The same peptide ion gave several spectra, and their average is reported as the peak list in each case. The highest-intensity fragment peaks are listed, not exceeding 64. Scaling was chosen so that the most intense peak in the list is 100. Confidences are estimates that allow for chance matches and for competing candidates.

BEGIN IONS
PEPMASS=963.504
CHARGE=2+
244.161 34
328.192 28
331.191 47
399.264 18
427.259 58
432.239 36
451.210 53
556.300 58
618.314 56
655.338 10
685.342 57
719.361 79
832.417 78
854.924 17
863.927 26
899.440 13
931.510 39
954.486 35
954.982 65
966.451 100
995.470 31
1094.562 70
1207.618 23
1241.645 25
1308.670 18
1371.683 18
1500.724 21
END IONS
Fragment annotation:
- 244.161: y2
- 331.191: y3
- 432.239: y4
- 618.314: y5
- 719.361: y6
- 931.510: y8
- 1241.645: y10
- 863.927: y14²⁺
- 899.440: y15²⁺
- 328.192: b3
- 427.259: b4
- 556.300: b5
- 685.342: b6
- 832.417: b7
- 995.470: b8
- 1207.618: b10
- 1308.670: b11
- 854.924: y14-H2O²⁺
- 399.264: a4
- 954.486: p-H2O²⁺
- 954.982: p-NH3²⁺
Top hit: KAQVEEFYVITWTSPK [99%]
Modifications: none
Order not fixed by the main ion series: V9-I10, P15-K16

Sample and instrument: The material is from Zea mays. MS/MS fragmentation: CID.